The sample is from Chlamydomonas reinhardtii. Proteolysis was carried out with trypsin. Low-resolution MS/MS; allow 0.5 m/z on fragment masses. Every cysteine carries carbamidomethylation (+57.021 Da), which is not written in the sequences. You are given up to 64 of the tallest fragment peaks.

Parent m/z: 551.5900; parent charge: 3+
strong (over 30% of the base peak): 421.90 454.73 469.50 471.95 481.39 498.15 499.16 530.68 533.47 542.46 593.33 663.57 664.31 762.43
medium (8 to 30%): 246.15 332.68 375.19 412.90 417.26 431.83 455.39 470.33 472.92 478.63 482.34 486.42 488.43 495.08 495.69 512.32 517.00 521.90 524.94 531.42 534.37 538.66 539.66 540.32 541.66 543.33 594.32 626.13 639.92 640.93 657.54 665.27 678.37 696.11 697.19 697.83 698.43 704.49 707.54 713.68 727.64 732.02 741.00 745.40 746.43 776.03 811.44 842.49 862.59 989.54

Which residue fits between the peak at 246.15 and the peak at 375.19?
The interval measures 129.04 and matches glutamate (E), residue mass 129.04.

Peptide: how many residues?
It contains 14 residues.

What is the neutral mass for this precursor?
Multiplying (m/z − 1.00728) by 3 gives a neutral mass of 1651.748 Da.

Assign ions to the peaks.
m/z 246.15: y2 +AR
m/z 375.19: y3 +E
m/z 593.33: y4 +W[Dioxidation]
m/z 664.31: y5 +A
m/z 811.44: y6 +F
m/z 454.73: y7++ +P
m/z 640.93: y10++ +KDE
m/z 741.00: y12++ +SI
m/z 745.40: b7
m/z 842.49: b8 +P
m/z 421.90: b8++
m/z 989.54: b9 +F
m/z 530.68: b10++ +A
m/z 639.92: b11++ +W[Dioxidation]
m/z 704.49: b12++ +E
m/z 594.32: y4 13C
m/z 665.27: y5 13C
m/z 746.43: b7 13C

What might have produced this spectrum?
DGSIKDEPFAW[Dioxidation]EAR
Match confidence: good, 90%